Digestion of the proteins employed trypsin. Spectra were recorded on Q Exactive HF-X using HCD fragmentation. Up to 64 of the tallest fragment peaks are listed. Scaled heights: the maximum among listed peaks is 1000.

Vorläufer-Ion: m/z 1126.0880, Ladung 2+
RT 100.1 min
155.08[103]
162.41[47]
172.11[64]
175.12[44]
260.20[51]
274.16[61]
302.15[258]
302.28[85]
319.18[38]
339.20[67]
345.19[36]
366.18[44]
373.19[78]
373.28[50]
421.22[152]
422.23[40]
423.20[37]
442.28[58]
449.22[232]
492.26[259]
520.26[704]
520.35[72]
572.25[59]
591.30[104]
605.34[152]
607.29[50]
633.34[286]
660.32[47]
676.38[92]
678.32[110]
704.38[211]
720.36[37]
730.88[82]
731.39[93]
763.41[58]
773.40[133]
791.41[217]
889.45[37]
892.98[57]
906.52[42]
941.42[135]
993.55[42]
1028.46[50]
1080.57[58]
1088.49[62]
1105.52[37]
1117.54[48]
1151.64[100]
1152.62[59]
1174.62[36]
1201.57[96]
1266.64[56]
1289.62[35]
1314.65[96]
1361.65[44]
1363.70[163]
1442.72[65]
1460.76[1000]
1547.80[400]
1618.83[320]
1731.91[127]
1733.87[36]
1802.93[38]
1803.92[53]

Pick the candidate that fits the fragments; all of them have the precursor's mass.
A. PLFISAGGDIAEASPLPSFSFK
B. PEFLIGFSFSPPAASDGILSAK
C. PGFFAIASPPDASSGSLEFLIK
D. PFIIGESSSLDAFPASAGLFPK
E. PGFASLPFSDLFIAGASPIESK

Option: C; peptide: PGFFAIASPPDASSGSLEFLIK.

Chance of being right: 0.99
Peak annotations:
155.08,b2
260.20,y2
274.16,a3
302.15,b3
366.18,FFA internal
373.28,y3
421.22,a4
423.20,GFFA internal
449.22,b4
492.26,a5
520.26,b5
520.35,y4
605.34,a6
633.34,b6
676.38,a7
704.38,b7
730.88,y14++
731.39,y14++ isotope
763.41,a8
773.40,b8-H2O
791.41,b8
892.98,y18-H2O++
906.52,y8
993.55,y9
1151.64,y11
1266.64,y12
1363.70,y13
1442.72,y14-H2O
1460.76,y14
1547.80,y15
1618.83,y16
1731.91,y17
1802.93,y18
1803.92,y18 isotope